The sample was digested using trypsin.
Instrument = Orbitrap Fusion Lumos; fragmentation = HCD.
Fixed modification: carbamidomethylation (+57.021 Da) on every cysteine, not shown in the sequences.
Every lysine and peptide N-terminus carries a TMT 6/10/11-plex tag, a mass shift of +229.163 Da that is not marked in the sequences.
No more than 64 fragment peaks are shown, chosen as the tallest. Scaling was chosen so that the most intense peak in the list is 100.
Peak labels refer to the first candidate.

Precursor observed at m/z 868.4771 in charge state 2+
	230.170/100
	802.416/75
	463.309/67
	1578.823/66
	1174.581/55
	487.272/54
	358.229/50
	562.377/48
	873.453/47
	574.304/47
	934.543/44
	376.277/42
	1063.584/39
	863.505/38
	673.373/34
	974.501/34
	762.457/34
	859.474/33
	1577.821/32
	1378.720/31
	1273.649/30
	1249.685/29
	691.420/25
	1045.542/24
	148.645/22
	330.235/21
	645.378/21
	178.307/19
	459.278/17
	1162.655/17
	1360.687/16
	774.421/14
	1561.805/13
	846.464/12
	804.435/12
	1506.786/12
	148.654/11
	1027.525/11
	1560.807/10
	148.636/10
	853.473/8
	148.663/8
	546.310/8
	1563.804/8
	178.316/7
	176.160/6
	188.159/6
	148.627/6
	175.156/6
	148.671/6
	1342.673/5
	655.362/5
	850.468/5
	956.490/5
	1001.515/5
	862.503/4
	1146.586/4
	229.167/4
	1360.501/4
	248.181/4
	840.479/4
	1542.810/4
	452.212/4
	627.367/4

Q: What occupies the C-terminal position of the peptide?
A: The residue is lysine (K).

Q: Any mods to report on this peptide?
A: The answer is no.

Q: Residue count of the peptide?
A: 12 residues.

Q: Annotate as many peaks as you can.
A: 376.277 = y1, 463.309 = y2, 562.377 = y3, 691.420 = y4, 762.457 = y5, 863.505 = y6, 934.543 = y7, 1063.584 = y8, 1162.655 = y9, 1249.685 = y10, 1378.720 = y11, 358.229 = b1, 487.272 = b2, 574.304 = b3, 673.373 = b4, 802.416 = b5, 873.453 = b6, 974.501 = b7, 1045.542 = b8, 1174.581 = b9, 1273.649 = b10, 1360.687 = b11, 655.362 = b4-H2O, 956.490 = b7-H2O, 1027.525 = b8-H2O, 1342.673 = b11-H2O, 330.235 = a1, 459.278 = a2, 546.310 = a3, 645.378 = a4, 774.421 = a5, 1146.586 = a9, 859.474 = parent-H2O^2, 230.170 = whole tag

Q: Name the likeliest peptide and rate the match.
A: QESVEATAEVSK (0.99)

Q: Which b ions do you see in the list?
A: b1, b2, b3, b4, b5, b6, b7, b8, b9, b10 and b11.

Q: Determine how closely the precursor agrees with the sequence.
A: The calculated m/z comes out at 868.4775, for an error of -0.5 ppm.

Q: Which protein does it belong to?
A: 26S proteasome non-ATPase regulatory subunit 2 homolog A (RPN1A, Q9SIV2), residues 575 to 586 (other genes whose proteins hold it: 3).

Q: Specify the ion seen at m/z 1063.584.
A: Ion y8 is the peak at m/z 1063.584: the last 8 residues (EATAEVSK), charge 1+.